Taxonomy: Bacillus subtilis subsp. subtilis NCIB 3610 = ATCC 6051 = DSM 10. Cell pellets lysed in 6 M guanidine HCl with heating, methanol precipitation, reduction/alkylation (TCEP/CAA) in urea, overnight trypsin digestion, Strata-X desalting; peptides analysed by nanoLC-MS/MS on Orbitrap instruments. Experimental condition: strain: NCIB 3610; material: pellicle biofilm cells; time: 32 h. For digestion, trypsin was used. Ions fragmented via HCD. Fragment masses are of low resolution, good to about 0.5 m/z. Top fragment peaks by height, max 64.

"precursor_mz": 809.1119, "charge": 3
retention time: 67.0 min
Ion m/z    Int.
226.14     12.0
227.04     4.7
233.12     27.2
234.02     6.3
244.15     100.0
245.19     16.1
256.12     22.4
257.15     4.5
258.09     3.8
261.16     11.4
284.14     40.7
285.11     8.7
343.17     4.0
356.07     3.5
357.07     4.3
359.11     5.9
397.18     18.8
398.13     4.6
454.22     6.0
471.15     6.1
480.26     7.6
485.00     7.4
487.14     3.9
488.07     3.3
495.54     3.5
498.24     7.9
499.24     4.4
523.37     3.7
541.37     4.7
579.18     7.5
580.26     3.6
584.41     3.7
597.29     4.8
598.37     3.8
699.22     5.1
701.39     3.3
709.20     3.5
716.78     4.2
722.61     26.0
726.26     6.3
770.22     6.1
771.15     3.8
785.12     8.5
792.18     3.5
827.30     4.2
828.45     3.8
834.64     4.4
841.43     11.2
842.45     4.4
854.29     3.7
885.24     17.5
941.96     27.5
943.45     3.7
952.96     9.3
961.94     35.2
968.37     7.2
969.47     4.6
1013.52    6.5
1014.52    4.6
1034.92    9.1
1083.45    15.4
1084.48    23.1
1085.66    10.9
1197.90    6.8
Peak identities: 244.15 -> y2, 359.11 -> y3, 487.14 -> y4, 1013.52 -> y9, 1084.48 -> y10, 785.12 -> y14^2, 834.64 -> y15^2, 885.24 -> y16^2, 941.96 -> y17^2, 1034.92 -> y18^2, 1083.45 -> y19^2, 722.61 -> y19^3, 261.16 -> b2, 226.14 -> y2-H2O, 233.12 -> a2, 1014.52 -> y9 isotope, 1085.66 -> y10 isotope
Ranked matches: {"LFPWLTVEQNIAADLNLKDPK": 0.99}
Modifications: none
Precursor error: +3.5 ppm
Intensity explained: 47%
Backbone bonds with an ion: 11 of 20
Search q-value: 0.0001
Residues whose order the peaks leave open: L1-F2, E8-I11, A13-L17, P20-K21